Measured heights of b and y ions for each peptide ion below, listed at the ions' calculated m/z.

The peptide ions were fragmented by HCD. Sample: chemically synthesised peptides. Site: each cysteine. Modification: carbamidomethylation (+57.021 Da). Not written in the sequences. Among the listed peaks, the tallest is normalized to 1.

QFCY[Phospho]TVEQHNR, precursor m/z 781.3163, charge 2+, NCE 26
175.119: 0.24 = y1+
276.134: 0.23 = b2+
289.162: 0.41 = y2+
426.221: 0.68 = y3+
436.165: 0.06 = b3+
554.279: 0.83 = y4+
643.753: 1.00 = y9++
683.322: 0.96 = y5+
717.287: 0.45 = y10++
782.390: 0.46 = y6+
883.438: 0.68 = y7+
1126.468: 0.48 = y8+
1286.498: 0.55 = y9+

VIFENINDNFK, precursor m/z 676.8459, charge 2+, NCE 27
147.113: 0.02 = y1+
213.160: 0.35 = b2+
294.181: 0.02 = y2+
360.228: 0.07 = b3+
408.224: 0.05 = y3+
489.271: 0.03 = b4+
523.251: 0.05 = y4+
570.770: 0.24 = y9++
603.314: 0.02 = b5+
627.312: 0.04 = y10++
637.294: 0.22 = y5+
716.398: 0.02 = b6+
750.378: 0.10 = y6+
864.421: 0.38 = y7+
993.464: 0.30 = y8+
1140.532: 1.00 = y9+
1253.616: 0.04 = y10+

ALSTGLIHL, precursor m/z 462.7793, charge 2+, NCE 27
132.102: 0.05 = y1+
185.128: 0.42 = b2+
269.161: 0.44 = y2+
272.160: 0.07 = b3+
327.203: 0.03 = y6++
370.719: 0.01 = y7++
382.245: 0.09 = y3+
427.261: 0.02 = y8++
495.329: 0.03 = y4+
552.350: 0.25 = y5+
653.398: 0.19 = y6+
740.430: 1.00 = y7+
853.514: 0.02 = y8+

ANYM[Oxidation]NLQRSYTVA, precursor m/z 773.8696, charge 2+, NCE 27
186.087: 0.63 = b2+
189.123: 0.62 = y2+
290.171: 0.25 = y3+
349.151: 0.42 = b3+
496.186: 0.25 = b4+
504.240: 0.21 = b8++
547.756: 0.58 = b9++
610.229: 0.15 = b5+
629.288: 0.19 = b10++
679.812: 1.00 = b11++
681.330: 0.08 = y11++
696.367: 0.54 = y6+
723.313: 0.29 = b6+
729.346: 0.17 = b12++
824.426: 0.58 = y7+
851.372: 0.12 = b7+
937.510: 0.27 = y8+
1007.473: 0.37 = b8+
1051.553: 0.56 = y9+
1094.505: 0.35 = b9+
1198.589: 0.29 = y10+
1257.568: 0.67 = b10+
1358.616: 0.52 = b11+
1361.652: 0.08 = y11+

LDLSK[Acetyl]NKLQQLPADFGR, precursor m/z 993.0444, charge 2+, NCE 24
175.119: 0.02 = y1+
232.140: 0.07 = y2+
379.209: 0.42 = y3+
494.236: 0.05 = y4+
565.273: 0.02 = y5+
599.340: 0.05 = b5+
662.326: 0.67 = y6+
693.878: 0.02 = y12++
713.383: 0.02 = b6+
775.410: 0.19 = y7+
778.931: 0.08 = y13++
822.447: 0.14 = y14++
841.478: 0.07 = b7+
878.989: 1.00 = y15++
903.468: 0.16 = y8+
954.562: 0.17 = b8+
1031.527: 0.27 = y9+
1082.620: 0.12 = b9+
1144.611: 0.23 = y10+
1210.679: 0.10 = b10+
1272.706: 0.07 = y11+
1323.763: 0.29 = b11+
1386.749: 0.12 = y12+
1491.853: 0.02 = b13+
1606.880: 0.22 = b14+
1753.948: 0.02 = b15+

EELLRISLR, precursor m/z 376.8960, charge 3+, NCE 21
175.119: 0.02 = y1+
188.121: 0.01 = y3++
259.092: 0.02 = b2+
288.203: 0.06 = y2+
322.714: 0.70 = y5++
375.235: 0.20 = y3+
379.256: 1.00 = y6++
435.798: 0.91 = y7++
488.319: 0.09 = y4+
500.319: 0.08 = y8++

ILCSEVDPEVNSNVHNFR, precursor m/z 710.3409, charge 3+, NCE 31
175.119: 0.06 = y1+
227.175: 0.26 = b2+
287.148: 0.01 = y4++
322.187: 0.06 = y2+
387.206: 0.15 = b3+
436.230: 0.13 = y3+
437.220: 0.05 = y7++
494.241: 0.05 = y8++
543.776: 0.07 = y9++
573.289: 0.27 = y4+
603.281: 0.02 = b5+
608.297: 0.02 = y10++
656.823: 1.00 = y11++
672.358: 0.08 = y5+
714.337: 0.25 = y12++
763.871: 0.16 = y13++
786.401: 0.08 = y6+
828.392: 0.07 = y14++
871.908: 0.16 = y15++
873.433: 0.17 = y7+
951.924: 0.17 = y16++
987.476: 0.41 = y8+
1008.466: 0.04 = y17++
1086.544: 0.17 = y9+
1215.587: 0.05 = y10+
1312.639: 0.38 = y11+
1427.666: 0.11 = y12+

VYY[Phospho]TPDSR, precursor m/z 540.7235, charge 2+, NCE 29
175.119: 0.02 = y1+
262.151: 0.38 = y2+
263.139: 0.19 = b2+
377.178: 0.03 = y3+
474.231: 0.29 = y4+
491.189: 0.52 = y7++
506.169: 0.15 = b3+
575.278: 0.26 = y5+
607.216: 0.06 = b4+
818.308: 1.00 = y6+
819.296: 0.13 = b6+
981.371: 0.34 = y7+

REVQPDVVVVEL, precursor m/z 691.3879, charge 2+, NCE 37
132.102: 0.10 = y1+
261.145: 0.06 = y2+
286.151: 0.01 = b2+
360.213: 0.03 = y3+
363.182: 0.15 = b6++
385.219: 0.03 = b3+
412.717: 0.19 = b7++
462.251: 0.12 = b8++
511.785: 0.02 = b9++
513.278: 0.28 = b4+
725.358: 0.76 = b6+
824.426: 0.87 = b7+
923.495: 1.00 = b8+
1022.563: 0.60 = b9+
1121.631: 0.13 = b10+
1250.674: 0.04 = b11+

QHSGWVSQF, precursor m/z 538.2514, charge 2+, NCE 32
166.086: 0.85 = y1+
266.125: 0.29 = b2+
294.145: 0.20 = y2+
298.632: 0.08 = b5++
348.167: 0.08 = b6++
353.157: 0.12 = b3+
381.177: 0.09 = y3+
391.683: 0.04 = b7++
410.178: 0.11 = b4+
480.245: 0.01 = y4+
596.258: 1.00 = b5+
695.326: 0.81 = b6+
782.358: 0.24 = b7+
910.417: 0.14 = b8+

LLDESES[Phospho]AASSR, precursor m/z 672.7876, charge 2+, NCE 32
175.119: 0.52 = y1+
227.175: 0.99 = b2+
262.151: 0.23 = y2+
342.202: 0.79 = b3+
349.183: 0.60 = y3+
420.220: 0.50 = y4+
491.257: 0.52 = y5+
658.256: 0.33 = y6+
874.330: 0.48 = y8+
1003.373: 0.30 = y9+
1118.400: 1.00 = y10+
1231.484: 0.16 = y11+